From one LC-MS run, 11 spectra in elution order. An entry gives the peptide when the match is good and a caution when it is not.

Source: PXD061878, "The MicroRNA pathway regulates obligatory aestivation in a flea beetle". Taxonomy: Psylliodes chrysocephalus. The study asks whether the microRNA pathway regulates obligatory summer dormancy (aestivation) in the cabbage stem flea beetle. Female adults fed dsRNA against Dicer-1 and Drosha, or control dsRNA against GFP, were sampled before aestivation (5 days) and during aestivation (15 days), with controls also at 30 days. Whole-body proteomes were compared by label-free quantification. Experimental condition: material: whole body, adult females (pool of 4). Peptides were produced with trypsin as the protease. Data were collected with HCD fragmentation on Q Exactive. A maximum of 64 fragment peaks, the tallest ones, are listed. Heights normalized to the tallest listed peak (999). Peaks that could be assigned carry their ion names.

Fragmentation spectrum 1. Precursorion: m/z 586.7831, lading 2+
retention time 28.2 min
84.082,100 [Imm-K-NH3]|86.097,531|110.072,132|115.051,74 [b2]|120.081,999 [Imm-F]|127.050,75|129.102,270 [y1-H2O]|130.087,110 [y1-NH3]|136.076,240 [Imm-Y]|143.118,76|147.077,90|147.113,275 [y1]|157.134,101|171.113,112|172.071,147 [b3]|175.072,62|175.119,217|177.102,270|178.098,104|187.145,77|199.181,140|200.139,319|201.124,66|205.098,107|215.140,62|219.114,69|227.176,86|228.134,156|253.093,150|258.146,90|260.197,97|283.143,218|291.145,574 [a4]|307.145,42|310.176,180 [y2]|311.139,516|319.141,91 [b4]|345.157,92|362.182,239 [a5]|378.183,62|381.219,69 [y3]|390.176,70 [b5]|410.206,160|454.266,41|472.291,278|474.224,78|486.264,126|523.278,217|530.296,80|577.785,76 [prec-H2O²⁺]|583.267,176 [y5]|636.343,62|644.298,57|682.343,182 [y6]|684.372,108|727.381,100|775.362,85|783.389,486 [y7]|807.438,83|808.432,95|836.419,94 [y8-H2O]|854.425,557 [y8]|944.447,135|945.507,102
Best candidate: GGGFATVSS[Formyl]AYK (45%) or GGGFATVS[Formyl]SAYK (45%)

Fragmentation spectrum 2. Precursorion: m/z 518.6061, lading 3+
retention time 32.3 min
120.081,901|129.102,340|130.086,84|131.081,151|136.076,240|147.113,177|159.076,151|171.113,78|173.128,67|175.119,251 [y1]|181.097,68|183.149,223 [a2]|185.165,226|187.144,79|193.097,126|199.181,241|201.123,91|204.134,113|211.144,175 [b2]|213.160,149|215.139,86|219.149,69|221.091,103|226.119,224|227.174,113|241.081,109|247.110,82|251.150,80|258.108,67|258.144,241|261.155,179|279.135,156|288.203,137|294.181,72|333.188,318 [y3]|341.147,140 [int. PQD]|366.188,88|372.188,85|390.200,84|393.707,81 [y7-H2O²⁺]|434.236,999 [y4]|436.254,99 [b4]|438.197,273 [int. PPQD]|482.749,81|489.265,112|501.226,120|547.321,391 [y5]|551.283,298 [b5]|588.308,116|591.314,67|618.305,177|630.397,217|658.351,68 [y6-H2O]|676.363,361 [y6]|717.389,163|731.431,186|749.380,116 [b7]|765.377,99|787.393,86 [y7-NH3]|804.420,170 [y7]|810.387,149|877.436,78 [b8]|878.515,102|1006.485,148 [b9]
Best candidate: LPPQDPTQEITGTR via the M+1 peak (99%)
PTMs: none; Chemical formula: C66H109N19O24; Explained intensity: 38%

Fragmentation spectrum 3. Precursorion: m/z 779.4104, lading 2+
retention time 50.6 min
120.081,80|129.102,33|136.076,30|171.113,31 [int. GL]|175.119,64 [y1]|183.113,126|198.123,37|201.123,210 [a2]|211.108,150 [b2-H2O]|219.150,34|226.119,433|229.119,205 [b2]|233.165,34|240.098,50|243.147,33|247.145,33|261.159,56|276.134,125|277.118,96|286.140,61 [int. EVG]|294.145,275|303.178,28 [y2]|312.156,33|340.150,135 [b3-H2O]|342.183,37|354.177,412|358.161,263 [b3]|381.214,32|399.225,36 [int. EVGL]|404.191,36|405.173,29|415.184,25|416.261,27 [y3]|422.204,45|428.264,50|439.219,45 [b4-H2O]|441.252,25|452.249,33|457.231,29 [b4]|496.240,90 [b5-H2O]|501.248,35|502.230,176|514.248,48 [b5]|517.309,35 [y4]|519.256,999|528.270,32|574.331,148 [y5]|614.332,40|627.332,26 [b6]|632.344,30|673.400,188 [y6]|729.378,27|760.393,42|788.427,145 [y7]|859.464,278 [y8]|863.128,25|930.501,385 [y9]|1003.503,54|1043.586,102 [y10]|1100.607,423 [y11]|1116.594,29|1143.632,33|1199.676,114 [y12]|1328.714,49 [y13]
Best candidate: EVEVGLAADVGTLQR via the M+1 peak (90%)
PTMs: none; Chemical formula: C66H113N19O24; Explained intensity: 47%

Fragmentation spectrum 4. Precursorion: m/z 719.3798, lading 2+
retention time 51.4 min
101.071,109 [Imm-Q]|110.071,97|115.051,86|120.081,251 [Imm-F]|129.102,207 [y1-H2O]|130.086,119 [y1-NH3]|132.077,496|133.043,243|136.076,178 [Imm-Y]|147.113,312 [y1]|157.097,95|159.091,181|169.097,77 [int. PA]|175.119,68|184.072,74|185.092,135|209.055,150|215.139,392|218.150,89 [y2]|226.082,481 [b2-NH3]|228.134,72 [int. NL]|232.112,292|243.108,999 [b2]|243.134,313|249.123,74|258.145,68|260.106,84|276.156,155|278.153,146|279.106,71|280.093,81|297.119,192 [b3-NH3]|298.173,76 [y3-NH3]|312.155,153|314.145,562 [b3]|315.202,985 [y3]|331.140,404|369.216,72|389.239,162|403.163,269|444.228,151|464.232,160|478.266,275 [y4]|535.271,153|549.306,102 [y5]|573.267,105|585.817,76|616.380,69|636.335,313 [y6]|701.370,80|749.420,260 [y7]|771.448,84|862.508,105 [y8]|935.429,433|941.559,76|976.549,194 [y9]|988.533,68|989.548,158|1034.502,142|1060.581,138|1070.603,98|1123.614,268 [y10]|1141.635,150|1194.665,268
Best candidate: NQAFNLLSAYPAK via the M+1 peak (99%)
PTMs: none; Chemical formula: C66H101N17O19; Explained intensity: 48%

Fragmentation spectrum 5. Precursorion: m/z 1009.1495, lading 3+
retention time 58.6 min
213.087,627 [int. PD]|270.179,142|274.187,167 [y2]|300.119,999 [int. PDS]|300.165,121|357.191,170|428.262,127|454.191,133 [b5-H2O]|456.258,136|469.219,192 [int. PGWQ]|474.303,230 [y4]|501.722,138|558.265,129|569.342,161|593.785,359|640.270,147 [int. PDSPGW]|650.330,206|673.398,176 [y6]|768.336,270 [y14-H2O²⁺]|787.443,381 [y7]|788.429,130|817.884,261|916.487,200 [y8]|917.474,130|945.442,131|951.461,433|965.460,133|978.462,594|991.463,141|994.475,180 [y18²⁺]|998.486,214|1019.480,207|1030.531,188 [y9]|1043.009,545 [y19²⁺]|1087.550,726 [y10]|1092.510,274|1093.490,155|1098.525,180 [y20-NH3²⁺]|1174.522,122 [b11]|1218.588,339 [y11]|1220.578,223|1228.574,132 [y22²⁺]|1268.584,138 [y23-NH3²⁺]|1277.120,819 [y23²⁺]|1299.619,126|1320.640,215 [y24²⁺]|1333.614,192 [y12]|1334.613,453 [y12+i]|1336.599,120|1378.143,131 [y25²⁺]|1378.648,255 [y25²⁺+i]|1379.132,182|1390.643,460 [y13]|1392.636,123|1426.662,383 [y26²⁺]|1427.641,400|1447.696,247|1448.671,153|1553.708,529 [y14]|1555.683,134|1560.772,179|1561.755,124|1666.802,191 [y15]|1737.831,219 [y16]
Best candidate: TAPDSPGWQPHLAIYGDMGNENAQSLVR via the M+1 peak (99%)
PTMs: none; Chemical formula: C131H198N38O43S; Explained intensity: 60%

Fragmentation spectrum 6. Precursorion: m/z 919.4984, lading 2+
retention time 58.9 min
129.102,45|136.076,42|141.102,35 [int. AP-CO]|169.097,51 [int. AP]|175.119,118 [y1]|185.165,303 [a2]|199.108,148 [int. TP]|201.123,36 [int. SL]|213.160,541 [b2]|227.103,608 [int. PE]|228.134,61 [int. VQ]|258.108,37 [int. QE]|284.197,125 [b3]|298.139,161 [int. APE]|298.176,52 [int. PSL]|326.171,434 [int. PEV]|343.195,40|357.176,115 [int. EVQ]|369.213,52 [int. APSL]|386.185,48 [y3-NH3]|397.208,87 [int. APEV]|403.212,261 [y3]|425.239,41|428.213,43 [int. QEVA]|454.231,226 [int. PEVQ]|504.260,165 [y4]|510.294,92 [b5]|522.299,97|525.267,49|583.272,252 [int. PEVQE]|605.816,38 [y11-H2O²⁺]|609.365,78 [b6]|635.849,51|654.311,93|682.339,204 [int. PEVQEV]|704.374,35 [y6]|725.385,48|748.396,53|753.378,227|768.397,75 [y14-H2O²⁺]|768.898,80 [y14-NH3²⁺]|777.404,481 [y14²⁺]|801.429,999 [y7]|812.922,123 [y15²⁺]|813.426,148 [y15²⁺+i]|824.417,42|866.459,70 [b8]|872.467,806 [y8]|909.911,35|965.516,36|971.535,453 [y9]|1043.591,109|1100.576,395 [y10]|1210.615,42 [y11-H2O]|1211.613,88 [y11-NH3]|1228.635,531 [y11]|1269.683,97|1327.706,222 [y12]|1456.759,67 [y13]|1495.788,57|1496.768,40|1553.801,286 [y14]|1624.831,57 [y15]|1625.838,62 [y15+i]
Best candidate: VLAPEVQEVAPSLTPMR via the M+1 peak (99%)
PTMs: none; Chemical formula: C81H137N21O25S; Explained intensity: 89%

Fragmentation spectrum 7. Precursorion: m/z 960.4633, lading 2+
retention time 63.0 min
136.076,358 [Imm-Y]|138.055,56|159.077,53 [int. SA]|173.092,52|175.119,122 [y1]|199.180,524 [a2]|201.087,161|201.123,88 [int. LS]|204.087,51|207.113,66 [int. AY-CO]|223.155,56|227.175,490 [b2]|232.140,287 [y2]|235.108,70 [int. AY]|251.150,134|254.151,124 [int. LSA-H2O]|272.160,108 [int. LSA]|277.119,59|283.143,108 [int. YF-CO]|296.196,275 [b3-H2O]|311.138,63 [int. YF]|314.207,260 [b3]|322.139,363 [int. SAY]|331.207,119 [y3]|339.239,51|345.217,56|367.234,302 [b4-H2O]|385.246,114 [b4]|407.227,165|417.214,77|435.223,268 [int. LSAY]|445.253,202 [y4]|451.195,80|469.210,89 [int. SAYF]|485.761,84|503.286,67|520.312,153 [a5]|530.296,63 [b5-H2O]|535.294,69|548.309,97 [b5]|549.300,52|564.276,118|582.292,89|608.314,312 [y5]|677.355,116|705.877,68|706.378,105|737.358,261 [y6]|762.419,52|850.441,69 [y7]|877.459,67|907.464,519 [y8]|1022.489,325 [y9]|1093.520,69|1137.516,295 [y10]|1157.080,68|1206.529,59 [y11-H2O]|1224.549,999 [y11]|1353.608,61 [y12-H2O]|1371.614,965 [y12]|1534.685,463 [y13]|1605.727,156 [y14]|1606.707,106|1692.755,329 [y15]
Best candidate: ILSAYFSDDGLEYNVGR via the M+1 peak (99%)
PTMs: none; Chemical formula: C86H127N21O29; Explained intensity: 82%

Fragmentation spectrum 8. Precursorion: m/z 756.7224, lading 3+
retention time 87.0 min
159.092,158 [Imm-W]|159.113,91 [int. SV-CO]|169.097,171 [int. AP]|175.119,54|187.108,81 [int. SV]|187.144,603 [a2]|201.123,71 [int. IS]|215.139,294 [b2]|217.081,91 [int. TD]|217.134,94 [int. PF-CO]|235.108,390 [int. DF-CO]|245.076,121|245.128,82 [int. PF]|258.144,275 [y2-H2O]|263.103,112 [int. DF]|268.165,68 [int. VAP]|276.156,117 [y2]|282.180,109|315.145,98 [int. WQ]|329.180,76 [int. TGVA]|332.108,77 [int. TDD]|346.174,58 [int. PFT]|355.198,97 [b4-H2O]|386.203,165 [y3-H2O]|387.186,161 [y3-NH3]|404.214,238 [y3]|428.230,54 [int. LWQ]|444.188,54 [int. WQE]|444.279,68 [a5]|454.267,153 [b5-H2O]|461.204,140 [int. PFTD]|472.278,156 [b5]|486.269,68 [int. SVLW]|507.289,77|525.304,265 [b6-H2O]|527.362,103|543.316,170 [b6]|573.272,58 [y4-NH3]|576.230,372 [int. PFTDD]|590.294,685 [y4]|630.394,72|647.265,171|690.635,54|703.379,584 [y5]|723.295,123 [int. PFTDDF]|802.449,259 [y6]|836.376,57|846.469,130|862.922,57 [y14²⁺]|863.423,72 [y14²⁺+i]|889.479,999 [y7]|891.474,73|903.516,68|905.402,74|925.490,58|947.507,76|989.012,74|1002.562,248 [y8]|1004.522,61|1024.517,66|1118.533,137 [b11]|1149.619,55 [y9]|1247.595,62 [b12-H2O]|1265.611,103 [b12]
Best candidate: TLTGVAPFTDDFISVLWQEK via the M+1 peak (99%)
PTMs: none; Chemical formula: C106H159N23O32; Explained intensity: 85%

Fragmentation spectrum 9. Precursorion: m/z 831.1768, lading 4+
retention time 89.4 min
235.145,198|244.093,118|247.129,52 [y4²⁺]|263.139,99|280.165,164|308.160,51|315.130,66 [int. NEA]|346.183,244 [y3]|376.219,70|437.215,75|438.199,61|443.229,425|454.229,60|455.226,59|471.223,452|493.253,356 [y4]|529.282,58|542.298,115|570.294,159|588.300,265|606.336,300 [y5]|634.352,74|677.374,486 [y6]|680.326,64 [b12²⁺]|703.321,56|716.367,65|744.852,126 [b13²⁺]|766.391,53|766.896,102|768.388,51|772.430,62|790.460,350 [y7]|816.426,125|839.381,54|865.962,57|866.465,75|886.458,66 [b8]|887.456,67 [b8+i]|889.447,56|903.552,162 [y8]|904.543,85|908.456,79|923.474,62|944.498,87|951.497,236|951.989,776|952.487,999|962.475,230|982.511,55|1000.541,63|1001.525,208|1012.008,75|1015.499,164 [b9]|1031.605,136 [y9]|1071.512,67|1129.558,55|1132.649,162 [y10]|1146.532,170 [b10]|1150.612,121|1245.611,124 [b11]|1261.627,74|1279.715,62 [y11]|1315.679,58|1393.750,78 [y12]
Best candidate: LASEKELDEMVNEATGPINFTQLLALFGNR via the M+1 peak (98%)
PTMs: none; Chemical formula: C146H234N38O48S; Explained intensity: 33%

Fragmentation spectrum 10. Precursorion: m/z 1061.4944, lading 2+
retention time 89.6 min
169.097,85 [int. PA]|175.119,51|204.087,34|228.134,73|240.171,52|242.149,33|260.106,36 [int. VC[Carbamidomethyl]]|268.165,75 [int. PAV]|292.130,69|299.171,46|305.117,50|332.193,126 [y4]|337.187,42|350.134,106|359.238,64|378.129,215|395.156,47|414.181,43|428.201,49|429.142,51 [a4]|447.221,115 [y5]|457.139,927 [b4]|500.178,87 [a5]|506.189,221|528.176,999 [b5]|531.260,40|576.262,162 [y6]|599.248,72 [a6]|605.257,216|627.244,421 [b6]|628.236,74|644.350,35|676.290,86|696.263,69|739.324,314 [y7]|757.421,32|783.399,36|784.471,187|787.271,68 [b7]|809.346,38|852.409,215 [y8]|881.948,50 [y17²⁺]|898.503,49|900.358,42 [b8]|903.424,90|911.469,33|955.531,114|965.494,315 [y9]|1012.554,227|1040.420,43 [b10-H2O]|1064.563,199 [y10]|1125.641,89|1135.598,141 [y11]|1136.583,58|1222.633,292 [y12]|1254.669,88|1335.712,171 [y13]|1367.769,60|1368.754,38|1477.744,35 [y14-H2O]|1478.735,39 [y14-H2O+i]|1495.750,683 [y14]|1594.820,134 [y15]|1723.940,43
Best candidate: C[Pyro-carbamidomethyl]TDPAVC[Carbamidomethyl]LSAVLLYEDGGAK (70%) or something unlisted (30%)

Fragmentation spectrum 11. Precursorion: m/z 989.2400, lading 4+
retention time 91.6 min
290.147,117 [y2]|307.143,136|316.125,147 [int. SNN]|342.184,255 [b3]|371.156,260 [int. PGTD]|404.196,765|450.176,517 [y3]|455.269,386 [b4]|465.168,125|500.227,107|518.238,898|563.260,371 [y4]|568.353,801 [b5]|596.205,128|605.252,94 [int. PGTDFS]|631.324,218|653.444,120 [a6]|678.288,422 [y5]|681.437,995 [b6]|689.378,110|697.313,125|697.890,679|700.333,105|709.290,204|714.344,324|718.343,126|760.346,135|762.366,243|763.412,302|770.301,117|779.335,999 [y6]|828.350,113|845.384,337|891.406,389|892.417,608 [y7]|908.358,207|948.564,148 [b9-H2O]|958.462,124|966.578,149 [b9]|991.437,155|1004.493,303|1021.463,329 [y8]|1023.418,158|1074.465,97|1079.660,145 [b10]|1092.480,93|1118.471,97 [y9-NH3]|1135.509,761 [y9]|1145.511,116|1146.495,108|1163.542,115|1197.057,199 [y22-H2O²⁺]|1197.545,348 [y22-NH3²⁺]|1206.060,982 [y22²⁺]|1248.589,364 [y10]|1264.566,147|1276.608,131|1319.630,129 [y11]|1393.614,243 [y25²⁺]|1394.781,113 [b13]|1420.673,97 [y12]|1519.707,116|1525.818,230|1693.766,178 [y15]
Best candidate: IPMILIPSTISNNM[Oxidation]PGTDFSLGTDTALNEITDIC[Carbamidomethyl]DR via the M+2 peak (55%) or IPMILIPSTISNNMP[Oxidation]GTDFSLGTDTALNEITDIC[Carbamidomethyl]DR via the M+2 peak (35%)